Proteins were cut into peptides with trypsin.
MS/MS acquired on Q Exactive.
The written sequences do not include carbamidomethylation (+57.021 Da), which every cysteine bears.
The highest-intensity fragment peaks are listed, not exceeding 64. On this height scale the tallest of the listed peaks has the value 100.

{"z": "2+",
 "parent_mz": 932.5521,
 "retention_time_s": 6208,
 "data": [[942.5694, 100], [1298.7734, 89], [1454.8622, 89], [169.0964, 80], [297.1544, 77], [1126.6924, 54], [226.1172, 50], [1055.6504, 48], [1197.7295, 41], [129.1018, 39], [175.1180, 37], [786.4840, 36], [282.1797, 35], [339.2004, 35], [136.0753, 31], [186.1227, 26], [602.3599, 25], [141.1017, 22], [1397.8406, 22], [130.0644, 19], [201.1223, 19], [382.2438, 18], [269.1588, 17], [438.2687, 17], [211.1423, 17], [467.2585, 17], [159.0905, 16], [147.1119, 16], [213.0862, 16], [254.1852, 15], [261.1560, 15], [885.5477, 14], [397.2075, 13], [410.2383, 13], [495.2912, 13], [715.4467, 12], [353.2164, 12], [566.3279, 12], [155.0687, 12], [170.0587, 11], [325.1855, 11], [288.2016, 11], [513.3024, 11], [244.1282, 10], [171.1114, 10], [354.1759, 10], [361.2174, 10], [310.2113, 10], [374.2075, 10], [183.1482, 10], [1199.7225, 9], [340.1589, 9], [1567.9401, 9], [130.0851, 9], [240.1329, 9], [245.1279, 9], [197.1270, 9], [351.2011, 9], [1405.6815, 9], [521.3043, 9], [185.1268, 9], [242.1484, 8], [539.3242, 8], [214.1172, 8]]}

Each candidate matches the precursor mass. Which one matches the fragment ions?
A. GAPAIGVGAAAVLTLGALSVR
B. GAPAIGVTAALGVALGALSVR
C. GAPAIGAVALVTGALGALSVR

Final answer: B, GAPAIGVTAALGVALGALSVR.

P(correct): 99%
Ion assignments: 141.1017 int AP-28; 169.0964 int AP; 171.1114 int IG; 175.1180 y1; 185.1268 int AI; 201.1223 int VT; 226.1172 b3; 240.1329 int APA; 242.1484 int AIG; 244.1282 int TAA; 269.1588 a4; 282.1797 int PAI; 297.1544 b4; 339.2004 int PAIG; 353.2164 int APAI; 361.2174 y3; 382.2438 a5; 410.2383 b5; 438.2687 int PAIGV; 467.2585 b6; 566.3279 b7; 602.3599 y6; 715.4467 y7; 786.4840 y8; 885.5477 y9; 942.5694 y10; 1055.6504 y11; 1126.6924 y12; 1197.7295 y13; 1298.7734 y14; 1397.8406 y15; 1454.8622 y16; 1567.9401 y17